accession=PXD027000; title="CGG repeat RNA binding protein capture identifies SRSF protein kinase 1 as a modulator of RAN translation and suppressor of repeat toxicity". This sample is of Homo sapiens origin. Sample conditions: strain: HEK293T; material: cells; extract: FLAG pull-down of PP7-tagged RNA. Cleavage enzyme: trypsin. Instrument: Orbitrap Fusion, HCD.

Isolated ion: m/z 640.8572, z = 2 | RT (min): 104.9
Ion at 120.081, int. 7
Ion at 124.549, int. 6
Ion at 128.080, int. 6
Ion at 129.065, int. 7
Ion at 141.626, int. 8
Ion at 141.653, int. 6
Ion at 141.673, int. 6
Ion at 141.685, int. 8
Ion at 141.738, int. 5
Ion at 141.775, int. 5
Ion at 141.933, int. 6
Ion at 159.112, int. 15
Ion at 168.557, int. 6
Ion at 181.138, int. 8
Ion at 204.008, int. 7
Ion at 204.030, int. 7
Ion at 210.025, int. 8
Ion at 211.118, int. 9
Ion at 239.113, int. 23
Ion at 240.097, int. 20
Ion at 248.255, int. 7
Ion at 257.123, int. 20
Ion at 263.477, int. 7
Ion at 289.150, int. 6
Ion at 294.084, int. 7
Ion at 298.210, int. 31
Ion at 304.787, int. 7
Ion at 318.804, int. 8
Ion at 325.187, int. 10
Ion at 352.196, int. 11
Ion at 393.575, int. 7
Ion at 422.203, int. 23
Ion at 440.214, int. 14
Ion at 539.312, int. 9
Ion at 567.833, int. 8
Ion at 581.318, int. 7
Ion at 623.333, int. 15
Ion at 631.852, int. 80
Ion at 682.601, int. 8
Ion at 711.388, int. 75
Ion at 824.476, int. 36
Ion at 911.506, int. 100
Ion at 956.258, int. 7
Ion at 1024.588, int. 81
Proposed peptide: QQISLATQMVR[Label:13C(6)]
Conf.: confident
Other candidates: nothing close
Formula: C47[13C]6H95N17O17S
Monoisotopic mass: 1279.7014 Da
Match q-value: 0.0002
Source protein: T-complex protein 1 subunit epsilon (CCT5, P48643)
Residues: 515-525
Annotated peaks: 181.14 [y1]; 239.11 [b2-H2O]; 240.10 [b2-NH3]; 257.12 [b2]; 352.20 [b3-H2O]; 440.21 [b4-NH3]; 539.31 [y4]; 623.33 [y5-NH3]; 631.85 [precursor-H2O++]; 711.39 [y6]; 824.48 [y7]; 911.51 [y8]; 1024.59 [y9]